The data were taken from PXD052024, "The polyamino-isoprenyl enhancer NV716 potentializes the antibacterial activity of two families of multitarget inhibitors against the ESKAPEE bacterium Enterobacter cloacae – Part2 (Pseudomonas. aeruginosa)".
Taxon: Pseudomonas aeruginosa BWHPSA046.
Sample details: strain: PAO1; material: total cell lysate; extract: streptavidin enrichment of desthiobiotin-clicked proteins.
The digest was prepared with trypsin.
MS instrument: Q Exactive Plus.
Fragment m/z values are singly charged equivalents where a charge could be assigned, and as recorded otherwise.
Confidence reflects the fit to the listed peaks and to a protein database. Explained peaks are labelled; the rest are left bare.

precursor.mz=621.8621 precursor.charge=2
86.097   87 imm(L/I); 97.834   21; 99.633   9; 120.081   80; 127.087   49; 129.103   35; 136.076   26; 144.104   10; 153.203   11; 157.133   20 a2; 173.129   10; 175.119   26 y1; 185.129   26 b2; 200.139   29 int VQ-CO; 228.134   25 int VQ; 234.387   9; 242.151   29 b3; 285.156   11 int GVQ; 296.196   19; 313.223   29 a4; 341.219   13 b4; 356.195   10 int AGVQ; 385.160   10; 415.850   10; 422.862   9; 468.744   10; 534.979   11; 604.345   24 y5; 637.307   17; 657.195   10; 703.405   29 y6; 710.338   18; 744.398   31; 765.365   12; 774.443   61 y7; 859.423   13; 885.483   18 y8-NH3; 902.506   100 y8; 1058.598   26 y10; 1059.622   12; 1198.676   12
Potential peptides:
1. LAGVQAVQTLSR | 0.99
Chemical formula: C53H95N17O17
Explained intensity: 55%
From protein: Helicase ATP-binding domain-containing protein (PA2732, Q9I0B0)
Position in protein: 701-712
Protein's organism: Pseudomonas aeruginosa
Neutral mass: 1241.710 Da
Stretches of unproven order: L1-A2, Q8-S11